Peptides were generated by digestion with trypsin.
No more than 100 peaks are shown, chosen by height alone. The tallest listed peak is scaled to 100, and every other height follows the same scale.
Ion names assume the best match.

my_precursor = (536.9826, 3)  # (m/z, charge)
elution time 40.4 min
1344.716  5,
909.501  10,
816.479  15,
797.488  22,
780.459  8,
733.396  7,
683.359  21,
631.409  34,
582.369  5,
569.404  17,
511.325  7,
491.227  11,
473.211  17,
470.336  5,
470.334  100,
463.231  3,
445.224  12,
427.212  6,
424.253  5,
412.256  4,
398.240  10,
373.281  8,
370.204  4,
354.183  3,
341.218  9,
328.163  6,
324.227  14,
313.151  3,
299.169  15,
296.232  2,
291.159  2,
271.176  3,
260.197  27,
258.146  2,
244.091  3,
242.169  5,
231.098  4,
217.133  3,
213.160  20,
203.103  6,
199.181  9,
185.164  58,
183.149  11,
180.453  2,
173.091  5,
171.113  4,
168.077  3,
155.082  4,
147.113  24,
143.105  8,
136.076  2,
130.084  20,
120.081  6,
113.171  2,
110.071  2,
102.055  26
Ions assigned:
147.113,y1
260.197,y2
373.281,y3
470.334,y4
569.404,y5
797.488,y7
213.160,b2
341.218,b3
398.240,b4
511.325,b5
780.459,y7-NH3
909.501,y8-NH3
185.164,a2
155.082,internal AT-H2O
171.113,internal GL
173.091,internal AT
203.103,internal TE-CO
231.098,internal TE
244.091,internal EN
324.227,internal PLI
328.163,internal NNV
424.253,internal NVPL
102.055,immonium E
Proposed peptide: LVQGLATENNVPLIK, very high
Modified residues: none | Error: +0.8 ppm | Intensity explained: 61% | Cleavages seen: 10 of 14 | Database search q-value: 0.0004 | Observed mass: 1607.926 Da